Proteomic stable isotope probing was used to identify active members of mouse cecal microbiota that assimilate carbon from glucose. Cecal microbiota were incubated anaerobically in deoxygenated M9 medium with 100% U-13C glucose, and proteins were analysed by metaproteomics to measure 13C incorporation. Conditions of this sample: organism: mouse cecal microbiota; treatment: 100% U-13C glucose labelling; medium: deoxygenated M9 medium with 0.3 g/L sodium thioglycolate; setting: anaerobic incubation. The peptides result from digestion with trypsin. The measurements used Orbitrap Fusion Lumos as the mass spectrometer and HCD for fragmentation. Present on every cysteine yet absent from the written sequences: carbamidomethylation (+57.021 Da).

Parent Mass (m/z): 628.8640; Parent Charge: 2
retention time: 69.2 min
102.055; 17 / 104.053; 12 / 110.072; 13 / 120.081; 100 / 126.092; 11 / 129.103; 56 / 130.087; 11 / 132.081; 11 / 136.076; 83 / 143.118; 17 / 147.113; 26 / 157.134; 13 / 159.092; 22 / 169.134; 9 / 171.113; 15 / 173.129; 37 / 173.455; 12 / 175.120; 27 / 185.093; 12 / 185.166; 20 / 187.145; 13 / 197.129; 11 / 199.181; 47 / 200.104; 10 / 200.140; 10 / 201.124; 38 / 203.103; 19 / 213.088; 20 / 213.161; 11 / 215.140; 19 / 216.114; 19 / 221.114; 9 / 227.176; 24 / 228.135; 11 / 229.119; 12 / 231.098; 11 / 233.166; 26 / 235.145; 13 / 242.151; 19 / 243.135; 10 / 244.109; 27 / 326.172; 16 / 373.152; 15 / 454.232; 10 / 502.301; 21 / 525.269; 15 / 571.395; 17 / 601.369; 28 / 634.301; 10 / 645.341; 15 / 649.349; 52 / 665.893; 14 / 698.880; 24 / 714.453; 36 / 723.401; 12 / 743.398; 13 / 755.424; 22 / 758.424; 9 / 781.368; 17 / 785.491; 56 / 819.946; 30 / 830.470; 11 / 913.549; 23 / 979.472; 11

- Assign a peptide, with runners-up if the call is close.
  ETLQALVDIVR (99%)

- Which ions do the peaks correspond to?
    102.06 a1
  175.12 y1
  203.10 a2
  213.09 b2-18
  231.10 b2
  326.17 b3-18
  454.23 b4-18
  502.30 y4
  525.27 b5-18
  601.37 y5
  714.45 y6
  785.49 y7
  913.55 y8